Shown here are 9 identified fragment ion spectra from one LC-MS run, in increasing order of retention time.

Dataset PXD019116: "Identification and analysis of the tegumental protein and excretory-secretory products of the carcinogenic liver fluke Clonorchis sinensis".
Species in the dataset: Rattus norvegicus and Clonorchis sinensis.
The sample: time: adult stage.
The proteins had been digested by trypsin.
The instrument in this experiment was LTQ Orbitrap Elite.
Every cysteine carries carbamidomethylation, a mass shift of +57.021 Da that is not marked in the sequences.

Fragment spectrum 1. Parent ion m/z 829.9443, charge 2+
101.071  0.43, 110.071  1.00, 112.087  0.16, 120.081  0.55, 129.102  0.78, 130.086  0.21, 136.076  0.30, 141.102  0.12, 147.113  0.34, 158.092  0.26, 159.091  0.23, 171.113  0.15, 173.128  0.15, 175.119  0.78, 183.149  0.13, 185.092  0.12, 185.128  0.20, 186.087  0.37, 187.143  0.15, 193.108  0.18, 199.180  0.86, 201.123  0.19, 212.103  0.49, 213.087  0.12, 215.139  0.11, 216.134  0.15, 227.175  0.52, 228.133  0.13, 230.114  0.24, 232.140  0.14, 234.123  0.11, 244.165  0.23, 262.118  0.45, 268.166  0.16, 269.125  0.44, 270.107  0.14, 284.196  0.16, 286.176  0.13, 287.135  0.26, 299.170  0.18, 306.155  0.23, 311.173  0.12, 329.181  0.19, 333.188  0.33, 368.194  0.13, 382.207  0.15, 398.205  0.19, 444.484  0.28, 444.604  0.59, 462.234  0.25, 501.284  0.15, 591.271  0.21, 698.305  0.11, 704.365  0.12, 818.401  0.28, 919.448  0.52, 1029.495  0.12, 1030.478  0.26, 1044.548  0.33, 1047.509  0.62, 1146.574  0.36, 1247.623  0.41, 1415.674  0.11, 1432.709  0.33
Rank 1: ILGQTVQTNLEETGR
Estimated confidence: very high
Modified residues: none
Formula: C69H119N21O26
Backbone bonds with an ion: 12 of 14
Order taken from the database: N9-L10
Marked peaks:
ion	m/z
y1	175.12
y2	232.14
y3	333.19
y4	462.23
y5	591.27
y7	818.40
y8	919.45
y9	1047.51
y10	1146.57
y11	1247.62
y13	1432.71
b2	227.18
b3	284.20
y1-NH3	158.09
y9-H2O	1029.50
y9-NH3	1030.48
y13-NH3	1415.67
a2	199.18
int. GQT-H2O	269.13
int. GQT	287.14
int. LGQ	299.17
int. QTV-H2O	311.17
int. QTV	329.18
immonium Q	101.07
immonium R-NH3	112.09

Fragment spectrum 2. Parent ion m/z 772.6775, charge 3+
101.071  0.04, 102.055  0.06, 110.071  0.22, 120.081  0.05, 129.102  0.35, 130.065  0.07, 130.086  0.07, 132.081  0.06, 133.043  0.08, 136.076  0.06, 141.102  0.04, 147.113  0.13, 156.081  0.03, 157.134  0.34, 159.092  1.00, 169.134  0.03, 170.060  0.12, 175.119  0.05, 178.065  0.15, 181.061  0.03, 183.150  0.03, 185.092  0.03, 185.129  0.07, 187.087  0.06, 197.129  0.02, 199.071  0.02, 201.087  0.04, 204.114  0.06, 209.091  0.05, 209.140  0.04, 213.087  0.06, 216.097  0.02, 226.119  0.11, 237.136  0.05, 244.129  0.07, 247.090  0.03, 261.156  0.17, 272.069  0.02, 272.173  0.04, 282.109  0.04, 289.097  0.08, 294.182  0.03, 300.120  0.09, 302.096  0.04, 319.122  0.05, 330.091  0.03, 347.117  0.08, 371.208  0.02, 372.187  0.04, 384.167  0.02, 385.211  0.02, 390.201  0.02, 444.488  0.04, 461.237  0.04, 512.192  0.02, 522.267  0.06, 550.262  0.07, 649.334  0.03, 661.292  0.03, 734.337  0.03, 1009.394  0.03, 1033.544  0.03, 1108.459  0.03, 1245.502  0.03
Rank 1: AIWCQPDSIHVCDGSEAENK
Estimated confidence: very high
Modified residues: only the fixed ones
Formula: C96H146N28O35S2
Backbone bonds with an ion: 9 of 19
Order taken from the database: A1-I2, C4-H10, C12-D13, G14-E16
Marked peaks:
ion	m/z
y1	147.11
y2	261.16
y3	390.20
y4	461.24
y7	734.34
y9	1009.39
y10	1108.46
b2	185.13
b3	371.21
y1-H2O	129.10
y1-NH3	130.09
y2-NH3	244.13
y3-H2O	372.19
y3-NH3^2	187.09
a2	157.13
int. PD-CO	185.09
int. EA	201.09
int. HV-CO	209.14
int. PD	213.09
int. QP	226.12
int. HV	237.14
int. PDS-H2O	282.11
int. CQ	289.10
int. PDS	300.12
int. WC-CO	319.12
int. WC	347.12
int. HVCD	512.19
int. PDSIH	550.26
int. PDSIHV	649.33
immonium Q	101.07
immonium E	102.06
immonium H	110.07
immonium C(cam)	133.04
immonium W	159.09

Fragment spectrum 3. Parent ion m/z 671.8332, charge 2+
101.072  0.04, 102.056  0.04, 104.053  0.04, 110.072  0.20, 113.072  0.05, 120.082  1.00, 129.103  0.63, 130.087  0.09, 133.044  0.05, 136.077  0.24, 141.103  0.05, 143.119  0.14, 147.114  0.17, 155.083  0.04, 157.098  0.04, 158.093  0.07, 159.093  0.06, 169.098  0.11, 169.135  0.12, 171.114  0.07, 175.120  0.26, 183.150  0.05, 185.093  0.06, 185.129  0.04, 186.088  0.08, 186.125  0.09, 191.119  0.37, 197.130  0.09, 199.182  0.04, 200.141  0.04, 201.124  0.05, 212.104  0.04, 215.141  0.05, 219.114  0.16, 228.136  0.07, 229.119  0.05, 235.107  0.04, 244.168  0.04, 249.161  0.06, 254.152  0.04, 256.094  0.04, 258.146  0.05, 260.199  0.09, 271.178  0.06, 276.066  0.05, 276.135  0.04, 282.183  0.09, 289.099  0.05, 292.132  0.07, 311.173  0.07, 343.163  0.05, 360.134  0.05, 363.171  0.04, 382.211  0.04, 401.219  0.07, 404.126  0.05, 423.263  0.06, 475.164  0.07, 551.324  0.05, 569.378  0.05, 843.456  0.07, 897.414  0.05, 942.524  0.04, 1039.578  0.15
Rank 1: FAGGIDCAGAYIK
Estimated confidence: very high
Modified residues: only the fixed ones
Formula: C60H91N15O18S
Backbone bonds with an ion: 7 of 12
Order taken from the database: F1-A2, G4-I5, D6-A8, G9-A10
Marked peaks:
ion	m/z
y1	147.11
y2	260.20
y3	423.26
y5	551.32
y8	897.41
b2	219.11
b3	276.14
y1-H2O	129.10
y1-NH3	130.09
a2	191.12
int. AGG	186.09
int. GGI	228.14
int. CAG	289.10
int. GAY	292.13
int. GGID	343.16
int. CAGA	360.13
int. AGAY	363.17
int. DCAG	404.13
immonium F	120.08
immonium C(cam)	133.04
immonium Y	136.08

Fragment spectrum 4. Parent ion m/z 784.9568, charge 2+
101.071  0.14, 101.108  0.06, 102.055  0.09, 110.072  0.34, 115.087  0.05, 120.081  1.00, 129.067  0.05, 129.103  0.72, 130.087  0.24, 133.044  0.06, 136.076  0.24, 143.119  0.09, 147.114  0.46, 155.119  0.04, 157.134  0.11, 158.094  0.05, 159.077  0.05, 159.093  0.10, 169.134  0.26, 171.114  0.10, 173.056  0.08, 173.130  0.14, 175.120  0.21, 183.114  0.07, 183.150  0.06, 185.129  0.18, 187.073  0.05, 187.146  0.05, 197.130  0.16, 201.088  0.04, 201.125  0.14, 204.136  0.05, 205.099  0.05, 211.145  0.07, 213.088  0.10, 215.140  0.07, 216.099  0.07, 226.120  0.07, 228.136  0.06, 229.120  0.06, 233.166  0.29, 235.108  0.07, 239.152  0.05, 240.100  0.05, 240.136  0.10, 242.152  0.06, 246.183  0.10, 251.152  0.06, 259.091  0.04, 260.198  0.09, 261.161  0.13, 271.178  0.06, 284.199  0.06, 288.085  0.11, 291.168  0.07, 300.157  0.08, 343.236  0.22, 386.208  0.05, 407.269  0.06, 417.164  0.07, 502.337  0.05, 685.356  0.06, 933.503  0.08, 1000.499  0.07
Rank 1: KAADEGLLSDIIPVK
Estimated confidence: very high
Modified residues: none
Formula: C70H121N17O23
Backbone bonds with an ion: 7 of 14
Order taken from the database: K1-A3, E5-L7, L8-D10
Marked peaks:
ion	m/z
y1	147.11
y2	246.18
y3	343.24
b3	271.18
b4	386.21
b7	685.36
b10	1000.50
y1-H2O	129.10
y1-NH3	130.09
b2-NH3	183.11
a1	101.11
immonium E	102.06

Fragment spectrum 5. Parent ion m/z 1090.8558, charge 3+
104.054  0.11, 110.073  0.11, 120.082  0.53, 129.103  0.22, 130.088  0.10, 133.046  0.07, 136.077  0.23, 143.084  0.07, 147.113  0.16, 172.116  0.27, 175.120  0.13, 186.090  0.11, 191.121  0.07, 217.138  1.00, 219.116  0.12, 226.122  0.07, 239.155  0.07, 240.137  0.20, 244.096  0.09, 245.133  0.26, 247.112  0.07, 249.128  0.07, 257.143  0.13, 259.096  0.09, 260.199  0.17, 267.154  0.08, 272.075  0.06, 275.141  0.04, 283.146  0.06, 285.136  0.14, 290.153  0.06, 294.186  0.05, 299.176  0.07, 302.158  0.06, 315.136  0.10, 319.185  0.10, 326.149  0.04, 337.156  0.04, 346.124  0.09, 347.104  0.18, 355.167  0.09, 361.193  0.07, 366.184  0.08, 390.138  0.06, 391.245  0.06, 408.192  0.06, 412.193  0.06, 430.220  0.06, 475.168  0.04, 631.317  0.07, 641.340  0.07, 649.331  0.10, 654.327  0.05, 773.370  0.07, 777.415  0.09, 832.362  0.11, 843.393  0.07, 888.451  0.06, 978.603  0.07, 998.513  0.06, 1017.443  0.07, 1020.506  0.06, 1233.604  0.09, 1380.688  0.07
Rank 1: MIGQCADLDKEFYTAFFAAADQKEEMLK
Estimated confidence: high
Modified residues: only the fixed ones
Formula: C145H220N34O46S3
Backbone bonds with an ion: 11 of 27
Order taken from the database: M1-I2, C5-F16, D21-Q22
Marked peaks:
ion	m/z
y1	147.11
y2	260.20
y3	391.25
y5	649.33
y6	777.42
y8	1020.51
y11	1233.60
y12	1380.69
b2	245.13
b3	302.16
b4	430.22
y1-H2O	129.10
y1-NH3	130.09
y5-H2O	631.32
y7-NH3	888.45
b4-H2O	412.19
a2	217.14
int. AA	143.08
int. GQ	186.09
int. AF-CO	191.12
int. AF	219.12
int. DQ	244.10
int. EE	259.10
int. FAA	290.15
int. CAD	347.10
int. AFF	366.18
int. EEM	390.14
immonium M	104.05
immonium F	120.08
immonium Y	136.08

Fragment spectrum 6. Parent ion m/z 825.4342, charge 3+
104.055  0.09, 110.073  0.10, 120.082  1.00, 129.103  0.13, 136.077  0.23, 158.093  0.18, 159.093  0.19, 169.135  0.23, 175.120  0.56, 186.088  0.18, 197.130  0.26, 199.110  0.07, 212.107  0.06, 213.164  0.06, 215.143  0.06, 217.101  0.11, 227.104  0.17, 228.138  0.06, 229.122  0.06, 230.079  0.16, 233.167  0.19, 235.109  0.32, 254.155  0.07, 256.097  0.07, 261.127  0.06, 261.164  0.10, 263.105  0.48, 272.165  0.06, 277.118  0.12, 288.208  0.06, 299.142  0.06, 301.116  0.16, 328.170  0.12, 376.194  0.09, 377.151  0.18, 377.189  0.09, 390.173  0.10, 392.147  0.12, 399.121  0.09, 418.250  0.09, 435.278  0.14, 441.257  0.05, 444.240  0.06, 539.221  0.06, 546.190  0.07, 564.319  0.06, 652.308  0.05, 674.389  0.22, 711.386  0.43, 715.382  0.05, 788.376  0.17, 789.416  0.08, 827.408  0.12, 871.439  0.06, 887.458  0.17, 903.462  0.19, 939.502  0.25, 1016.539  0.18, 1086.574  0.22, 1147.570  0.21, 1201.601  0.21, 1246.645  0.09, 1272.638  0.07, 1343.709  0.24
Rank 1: TASKDGLDVLMPVMINDASLLDR
Estimated confidence: high
Modified residues: none
Formula: C105H180N28O36S2
Backbone bonds with an ion: 10 of 22
Order taken from the database: T1-D8, L10-M11, A18-D22
Marked peaks:
ion	m/z
y1	175.12
y6	674.39
y7	789.42
y8	903.46
y9	1016.54
y10	1147.57
y11	1246.65
y12	1343.71
b8	788.38
b9	887.46
y1-NH3	158.09
b7-H2O^2	328.17
int. ASL	272.17
int. NDA	301.12
int. VLMP	441.26
immonium M	104.06

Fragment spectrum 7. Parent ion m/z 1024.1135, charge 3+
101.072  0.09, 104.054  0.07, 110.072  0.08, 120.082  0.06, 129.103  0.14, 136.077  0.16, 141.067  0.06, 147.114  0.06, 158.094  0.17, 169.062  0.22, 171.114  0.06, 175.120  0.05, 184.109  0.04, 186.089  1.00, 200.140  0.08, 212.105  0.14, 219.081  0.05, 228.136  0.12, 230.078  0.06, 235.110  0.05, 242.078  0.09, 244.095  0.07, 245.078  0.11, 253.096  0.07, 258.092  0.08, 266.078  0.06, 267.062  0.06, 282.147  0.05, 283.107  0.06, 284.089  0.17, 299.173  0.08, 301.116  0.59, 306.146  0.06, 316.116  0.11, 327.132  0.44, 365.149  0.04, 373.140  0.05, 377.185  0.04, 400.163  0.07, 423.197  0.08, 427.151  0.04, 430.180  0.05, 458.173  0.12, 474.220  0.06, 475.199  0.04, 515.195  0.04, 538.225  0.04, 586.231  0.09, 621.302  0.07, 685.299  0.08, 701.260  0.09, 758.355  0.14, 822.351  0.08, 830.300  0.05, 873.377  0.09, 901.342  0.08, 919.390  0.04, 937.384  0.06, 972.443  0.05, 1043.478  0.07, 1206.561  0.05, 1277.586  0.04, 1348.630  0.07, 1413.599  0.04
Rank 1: NADMPNDMQDEAVQVAAYAVDHFDM[+15.9949]EK
Estimated confidence: high
Modified residues: oxidation on M25
Formula: C128H192N34O48S3
Backbone bonds with an ion: 8 of 26
Order taken from the database: N1-A2, M4-V20, M25-E26
Marked peaks:
ion	m/z
y1	147.11
y3	423.20
y3^2	212.11
y4	538.23
y5	685.30
y6	822.35
y7	937.38
b2	186.09
b3	301.12
y1-H2O	129.10
y6-CH4SO	758.36
y7-CH4SO	873.38
y10-CH4SO	1206.56
y11-CH4SO	1277.59
y12-CH4SO	1348.63
b2-NH3	169.06
b3-H2O	283.11
b3-NH3	284.09
a2	158.09
int. AV	171.11
int. VQ-CO	200.14
int. VQ	228.14
int. ND	230.08
int. AY	235.11
int. QD	244.10
int. DE	245.08
int. DH	253.10
int. AVQ	299.17
int. AAY	306.15
int. DEA	316.12
int. PND	327.13
int. QDE	373.14
int. AAYA	377.19
int. DHF	400.16
int. DMPN	458.17
int. DHFD	515.20
int. PNDMQ	586.23
int. PNDMQD	701.26
immonium Q	101.07
immonium M	104.05
immonium H	110.07
immonium F	120.08
immonium Y	136.08

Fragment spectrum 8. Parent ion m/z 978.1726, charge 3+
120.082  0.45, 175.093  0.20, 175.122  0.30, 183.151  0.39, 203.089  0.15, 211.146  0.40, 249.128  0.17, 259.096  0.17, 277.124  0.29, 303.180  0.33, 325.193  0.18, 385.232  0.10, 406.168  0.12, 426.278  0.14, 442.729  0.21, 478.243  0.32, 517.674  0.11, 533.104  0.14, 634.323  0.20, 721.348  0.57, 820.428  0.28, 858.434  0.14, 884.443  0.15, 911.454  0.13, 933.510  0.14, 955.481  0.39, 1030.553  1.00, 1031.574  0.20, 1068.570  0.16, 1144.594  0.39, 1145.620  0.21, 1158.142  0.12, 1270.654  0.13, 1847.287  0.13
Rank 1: MAPLSKDEVDALFEELNPLVSTTEQR
Estimated confidence: high
Modified residues: none
Formula: C127H206N32O45S
Backbone bonds with an ion: 10 of 25
Organism: Clonorchis sinensis
Order taken from the database: M1-A2, P3-L12, F13-L16, T22-E24
Marked peaks:
ion	m/z
y1	175.12
y2	303.18
y5	634.32
y6	721.35
y7	820.43
y8	933.51
y9	1030.55
y10	1144.59
b2	203.09
b12	1270.65
a2	175.09
int. PL-CO	183.15
int. PL	211.15
int. FE-CO	249.13
int. EE	259.10
int. FE	277.12
int. LNP	325.19
int. FEE	406.17
int. PLSK	426.28
immonium F	120.08

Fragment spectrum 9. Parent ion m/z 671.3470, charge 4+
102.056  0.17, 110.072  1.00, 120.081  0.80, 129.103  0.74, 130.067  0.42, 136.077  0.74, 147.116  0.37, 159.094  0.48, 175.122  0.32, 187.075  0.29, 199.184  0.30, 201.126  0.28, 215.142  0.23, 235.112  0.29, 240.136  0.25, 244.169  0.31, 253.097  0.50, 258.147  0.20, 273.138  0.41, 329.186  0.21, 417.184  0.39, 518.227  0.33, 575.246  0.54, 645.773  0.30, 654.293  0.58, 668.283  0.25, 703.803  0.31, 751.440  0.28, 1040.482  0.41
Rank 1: HDLSENHMANWALGELLAYGSLLK
Estimated confidence: high
Modified residues: none
Formula: C120H184N32O36S
Backbone bonds with an ion: 8 of 23
Order taken from the database: H1-D2, L3-H7, M8-A9, L13-L17, A18-L23
Marked peaks:
ion	m/z
y1	147.12
y7	751.44
b2	253.10
b7^2	417.18
b9^2	518.23
b10^2	575.25
b11^2	668.28
b12^2	703.80
y1-H2O	129.10
int. GE	187.08
int. LS	201.13
int. AY	235.11
int. GSL-H2O	240.14
int. GSL	258.15
immonium E	102.06
immonium H	110.07
immonium Y	136.08
immonium W	159.09